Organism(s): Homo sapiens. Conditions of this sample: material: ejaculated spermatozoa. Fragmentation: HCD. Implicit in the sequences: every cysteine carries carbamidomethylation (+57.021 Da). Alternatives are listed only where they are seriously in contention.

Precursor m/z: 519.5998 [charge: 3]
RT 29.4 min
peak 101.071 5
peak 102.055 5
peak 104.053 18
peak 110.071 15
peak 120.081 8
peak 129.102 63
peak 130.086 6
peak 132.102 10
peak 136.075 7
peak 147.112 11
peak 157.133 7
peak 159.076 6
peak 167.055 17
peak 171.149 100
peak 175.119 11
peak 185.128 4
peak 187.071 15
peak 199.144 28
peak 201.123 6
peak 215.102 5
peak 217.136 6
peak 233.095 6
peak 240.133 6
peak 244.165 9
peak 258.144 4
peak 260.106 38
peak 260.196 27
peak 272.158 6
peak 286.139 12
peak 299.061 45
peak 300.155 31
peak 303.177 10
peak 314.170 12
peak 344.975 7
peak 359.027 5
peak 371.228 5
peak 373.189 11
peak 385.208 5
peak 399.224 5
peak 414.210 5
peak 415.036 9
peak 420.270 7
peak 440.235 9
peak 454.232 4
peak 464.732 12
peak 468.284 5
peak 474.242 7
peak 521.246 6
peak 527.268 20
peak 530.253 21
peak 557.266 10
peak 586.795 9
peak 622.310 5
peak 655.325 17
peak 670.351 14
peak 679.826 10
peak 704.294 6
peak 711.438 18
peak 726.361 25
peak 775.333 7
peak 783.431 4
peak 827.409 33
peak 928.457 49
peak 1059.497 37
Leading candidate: VVDAIMTTAQSHQR
Posterior probability: 0.99
Next best: none found
Mods: none; Molecular formula: C64H109N21O22S; Theoretical neutral mass: 1555.7777 Da; Mass error: -0.1 ppm; Matched intensity: 58%; Species: Homo sapiens; Observed mass: 1555.778 Da; Order taken from the database: none
Fragment assignments: 171.149: a2+, 928.457: y8+, 1059.497: y9+, 827.409: y7+, 300.155: int. DAI, 199.144: b2+, 726.361: y6+, 530.253: y9++, 527.268: y4+, 104.053: M immonium, 655.325: y5+, 110.071: H immonium, 187.071: int. DA, 286.139: int. VDA, 314.170: b3+, 464.732: y8++, 175.119: y1+, 303.177: y2+, 679.826: y12++, 586.795: y10++, 440.235: y3+, 157.133: int. AI-CO, 159.076: int. DA-CO, 521.246: y9-H2O++, 233.095: int. MT, 385.208: b4+, 414.210: y7++, 101.071: Q immonium, 215.102: int. VD, 399.224: int. VDAI, 622.310: y11++, 185.128: int. AI